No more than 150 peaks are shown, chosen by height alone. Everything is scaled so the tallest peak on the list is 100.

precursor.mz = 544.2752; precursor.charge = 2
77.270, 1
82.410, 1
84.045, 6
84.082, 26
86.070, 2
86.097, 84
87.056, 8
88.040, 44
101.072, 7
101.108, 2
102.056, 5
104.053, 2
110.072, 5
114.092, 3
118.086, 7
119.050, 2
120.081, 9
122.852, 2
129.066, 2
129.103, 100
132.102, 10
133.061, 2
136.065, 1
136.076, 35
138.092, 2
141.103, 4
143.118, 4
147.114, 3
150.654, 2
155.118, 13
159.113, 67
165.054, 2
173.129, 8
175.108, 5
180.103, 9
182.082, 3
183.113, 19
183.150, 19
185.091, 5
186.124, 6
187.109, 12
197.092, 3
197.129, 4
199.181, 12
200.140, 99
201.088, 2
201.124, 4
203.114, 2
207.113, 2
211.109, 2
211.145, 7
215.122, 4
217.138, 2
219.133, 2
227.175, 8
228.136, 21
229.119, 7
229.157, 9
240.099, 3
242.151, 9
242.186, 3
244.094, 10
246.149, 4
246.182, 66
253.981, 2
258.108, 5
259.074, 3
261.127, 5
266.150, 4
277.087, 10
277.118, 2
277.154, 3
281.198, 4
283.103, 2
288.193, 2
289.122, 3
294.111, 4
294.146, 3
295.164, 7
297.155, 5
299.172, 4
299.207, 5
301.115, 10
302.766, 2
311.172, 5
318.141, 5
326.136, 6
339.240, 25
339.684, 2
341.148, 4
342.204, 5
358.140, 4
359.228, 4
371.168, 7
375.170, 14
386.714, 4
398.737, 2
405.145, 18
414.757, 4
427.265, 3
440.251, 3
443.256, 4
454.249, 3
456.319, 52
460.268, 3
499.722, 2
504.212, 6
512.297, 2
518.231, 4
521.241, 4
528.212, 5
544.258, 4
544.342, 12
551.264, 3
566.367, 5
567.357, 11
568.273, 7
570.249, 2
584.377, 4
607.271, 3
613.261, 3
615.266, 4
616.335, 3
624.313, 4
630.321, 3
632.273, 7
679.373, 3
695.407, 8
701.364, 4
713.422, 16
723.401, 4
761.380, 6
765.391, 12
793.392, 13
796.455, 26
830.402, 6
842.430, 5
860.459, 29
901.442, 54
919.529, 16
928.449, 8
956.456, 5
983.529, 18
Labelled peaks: imm. L/I 86.10; a2 159.11; y7 901.44; imm. Y 136.08; b7 793.39; a7 765.39; b2 187.11; y1 132.10; a8 928.45; y2 295.16; imm. E-H2O 84.05; y6 830.40; b8 956.46; imm. E 102.06; y5 701.36; y1-H2O 114.09; b6 630.32; y2-H2O 277.15
Interpretation: SVAERSYYL
Confidence in the match: secure, 98%
Molecular formula: C49H74N12O16 | Calculated monoisotopic mass: 1086.5346 Da | Mass error: +1.2 ppm | Explained intensity: 24% | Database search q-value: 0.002 | Measured neutral mass: 1086.536 Da
Probable second peptide in the scan: NLM[Oxidation]EQPIKV, 2+, precursor 544.30. Ions: y1 118.09; b2 228.14; y2 246.18; b3 375.17; y4 456.32; b4 504.21; y5 584.38; b5 632.27; y6 713.42; y7 860.46

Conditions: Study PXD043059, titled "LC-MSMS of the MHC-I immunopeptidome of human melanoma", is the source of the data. organism=Homo sapiens. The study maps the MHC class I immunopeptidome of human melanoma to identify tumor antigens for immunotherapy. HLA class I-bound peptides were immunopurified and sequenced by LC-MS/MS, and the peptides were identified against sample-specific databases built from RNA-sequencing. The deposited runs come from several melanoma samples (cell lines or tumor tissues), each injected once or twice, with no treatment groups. Recorded for this sample: extract: MHC class I immunoprecipitated peptides. Measurement was carried out with no protease digestion. Acquired on orbitrap.